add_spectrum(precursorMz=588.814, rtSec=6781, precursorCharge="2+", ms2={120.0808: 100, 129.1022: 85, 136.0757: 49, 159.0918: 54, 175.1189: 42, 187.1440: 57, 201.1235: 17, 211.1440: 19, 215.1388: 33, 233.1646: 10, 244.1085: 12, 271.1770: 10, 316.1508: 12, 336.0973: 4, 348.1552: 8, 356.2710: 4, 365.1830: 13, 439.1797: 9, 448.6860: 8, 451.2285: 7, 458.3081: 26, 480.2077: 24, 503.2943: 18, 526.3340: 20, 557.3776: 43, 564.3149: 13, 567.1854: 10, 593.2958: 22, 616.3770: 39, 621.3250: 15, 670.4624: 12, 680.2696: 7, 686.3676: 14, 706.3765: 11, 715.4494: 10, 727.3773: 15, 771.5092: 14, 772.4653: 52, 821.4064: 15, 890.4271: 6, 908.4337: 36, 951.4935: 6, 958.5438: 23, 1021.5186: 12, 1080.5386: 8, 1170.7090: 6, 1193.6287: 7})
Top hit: SMWGVLSALGR
Estimated probability: 99%
Runners-up: -
Theoretical neutral mass: 1175.6121 Da
Bond coverage: 6 of 10
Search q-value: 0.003
Species: Homo sapiens
Peak identities: {"175.1189": "y1", "503.2943": "y5", "616.3770": "y6", "715.4494": "y7", "772.4653": "y8", "958.5438": "y9", "159.0918": "imm W"}

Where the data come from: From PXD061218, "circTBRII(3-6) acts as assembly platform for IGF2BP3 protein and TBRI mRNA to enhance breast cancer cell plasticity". Sample species: Homo sapiens. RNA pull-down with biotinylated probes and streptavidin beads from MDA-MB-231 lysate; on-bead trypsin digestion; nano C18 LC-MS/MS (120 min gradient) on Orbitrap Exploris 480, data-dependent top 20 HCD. The sample: strain: MDA-MB-231; material: cell lysate; extract: RNA pull-down with biotinylated antisense probe, on-bead tryptic digest. Protease for the digest: trypsin. Fragment spectra were generated by HCD and measured on Orbitrap Exploris 480.